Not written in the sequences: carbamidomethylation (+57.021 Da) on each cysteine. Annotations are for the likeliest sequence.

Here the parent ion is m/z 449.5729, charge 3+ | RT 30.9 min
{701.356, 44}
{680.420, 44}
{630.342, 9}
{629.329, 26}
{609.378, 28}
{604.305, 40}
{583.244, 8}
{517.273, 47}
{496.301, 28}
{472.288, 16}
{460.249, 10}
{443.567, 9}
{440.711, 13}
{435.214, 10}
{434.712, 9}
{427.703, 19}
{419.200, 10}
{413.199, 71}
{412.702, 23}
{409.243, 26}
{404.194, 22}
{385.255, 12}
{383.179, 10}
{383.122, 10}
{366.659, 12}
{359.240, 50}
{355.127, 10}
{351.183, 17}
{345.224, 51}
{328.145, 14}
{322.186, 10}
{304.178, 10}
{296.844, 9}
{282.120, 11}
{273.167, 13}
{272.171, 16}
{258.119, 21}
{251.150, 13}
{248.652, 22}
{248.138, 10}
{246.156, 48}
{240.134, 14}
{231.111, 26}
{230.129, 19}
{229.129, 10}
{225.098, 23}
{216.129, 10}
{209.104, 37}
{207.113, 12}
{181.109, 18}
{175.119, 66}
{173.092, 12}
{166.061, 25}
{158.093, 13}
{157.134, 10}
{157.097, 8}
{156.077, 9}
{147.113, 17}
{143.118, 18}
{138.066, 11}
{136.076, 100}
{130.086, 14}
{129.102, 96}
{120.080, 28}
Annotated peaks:
- 175.119: y1
- 345.224: y3
- 460.249: y4
- 517.273: y5
- 604.305: y6
- 701.356: y7
- 351.183: y7^2
- 158.093: y1-NH3
- 629.329: b5-NH3
- 248.138: a2
- 443.567: parent-H2O^3
- 120.080: imm F
Assignment: QFLKEPSGDGIR
Reliability: confident
Mods: none; Elemental formula: C59H95N17O19; Calculated monoisotopic mass: 1345.6990 Da; Share of listed intensity explained: 25%; Cleavages seen: 6 of 11; From protein: Biotin carboxylase (lpg1829, Q5ZUG9); Location: 379-390; Termini: one end was not made by the enzyme

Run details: Species in the dataset: Legionella pneumophila subsp. pneumophila and Legionella pneumophila subsp. pneumophila str. Philadelphia 1. Conditions of this sample: strain: Philadelphia 1 (ATCC 33152); extract: StrepXT affinity purification, SDS-PAGE gel band. The sample was digested using trypsin. These spectra were measured on Orbitrap Exploris 240.